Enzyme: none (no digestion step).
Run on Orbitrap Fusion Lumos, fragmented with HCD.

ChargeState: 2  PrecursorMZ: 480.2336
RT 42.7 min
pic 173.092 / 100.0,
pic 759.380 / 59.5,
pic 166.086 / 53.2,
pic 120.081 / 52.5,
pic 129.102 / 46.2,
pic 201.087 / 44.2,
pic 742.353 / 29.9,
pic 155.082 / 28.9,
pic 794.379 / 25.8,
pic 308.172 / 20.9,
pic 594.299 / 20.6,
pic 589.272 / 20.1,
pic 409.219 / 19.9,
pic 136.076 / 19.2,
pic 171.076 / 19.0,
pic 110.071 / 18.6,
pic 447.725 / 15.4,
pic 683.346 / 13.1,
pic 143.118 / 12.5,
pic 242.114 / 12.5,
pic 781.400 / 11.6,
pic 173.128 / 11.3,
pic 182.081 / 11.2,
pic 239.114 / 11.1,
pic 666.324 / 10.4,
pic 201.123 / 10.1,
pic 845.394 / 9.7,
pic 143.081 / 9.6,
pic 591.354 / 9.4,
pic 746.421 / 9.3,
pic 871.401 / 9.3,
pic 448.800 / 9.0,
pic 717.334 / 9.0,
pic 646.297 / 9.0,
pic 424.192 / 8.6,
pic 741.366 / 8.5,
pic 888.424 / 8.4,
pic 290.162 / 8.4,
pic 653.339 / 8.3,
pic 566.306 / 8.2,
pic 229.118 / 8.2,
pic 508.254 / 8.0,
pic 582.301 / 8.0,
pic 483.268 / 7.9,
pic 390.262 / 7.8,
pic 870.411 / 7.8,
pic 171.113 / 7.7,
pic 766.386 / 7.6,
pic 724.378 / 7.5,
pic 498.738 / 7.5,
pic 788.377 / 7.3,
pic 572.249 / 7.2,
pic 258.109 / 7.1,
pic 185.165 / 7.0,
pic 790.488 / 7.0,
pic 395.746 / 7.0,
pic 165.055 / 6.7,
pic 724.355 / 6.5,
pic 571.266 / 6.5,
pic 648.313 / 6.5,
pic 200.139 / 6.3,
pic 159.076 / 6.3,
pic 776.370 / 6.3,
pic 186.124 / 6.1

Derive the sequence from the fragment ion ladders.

Taking the precursor at m/z 480.2336 with its charge of 2+, we get a neutral mass of 958.453 Da.

For the y series, read from the C-terminus and start from water plus a proton (19.018):
y1 166.086: +147.068 = F
y? 589.272: +423.186 = a stretch of undetermined residues
y? 759.380: +170.108 = tentatively A + V, or G + L/I, order unknown
y? 888.424: +129.044 = E
Gap between the last y ion and the whole peptide (MH+): 71.04 = A

b series (read from the N-terminus; start 1.007, a proton):
b2 201.087: +200.080 = tentatively A + E, or C + P, order unknown
b3 258.109: +57.022 = G
b5 508.254: +250.145 = tentatively H + L/I, order unknown
b7 666.324: +158.070 = tentatively A + S, or G + T, order unknown
b8 794.379: +128.055 = Q
From the end of the b ladder to the whole peptide (MH+, less water): 147.07 = F

Across the two ladders, b 258.109 to the complement of y 589.272: 113.09 = L/I
Across the two ladders, b 508.254 to the complement of y 589.272: 137.06 = H

Result: AEGLH(158.070 Da)QF, incomplete where a mass is shown. Any L could be I.

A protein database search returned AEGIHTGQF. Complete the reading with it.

158.070 = TG (calculated 158.069)
Its calculated mass is 958.451 Da, and the precursor gives 958.453.

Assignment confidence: very high
Assigned peaks: 173.092 -> a2, 759.380 -> y7, 166.086 -> y1, 120.081 -> immonium F, 201.087 -> b2, 742.353 -> y7-NH3, 794.379 -> b8, 308.172 -> int. GIH, 589.272 -> y5, 409.219 -> int. GIHT, 110.071 -> immonium H, 143.118 -> int. GI-CO, 239.114 -> int. HT, 666.324 -> b7, 871.401 -> y8-NH3, 424.192 -> int. HTGQ, 741.366 -> y7-H2O, 888.424 -> y8, 508.254 -> b5, 870.411 -> y8-H2O, 171.113 -> int. GI, 766.386 -> a8, 572.249 -> y5-NH3, 258.109 -> b3, 571.266 -> y5-H2O, 648.313 -> b7-H2O, 159.076 -> int. TG, 776.370 -> b8-H2O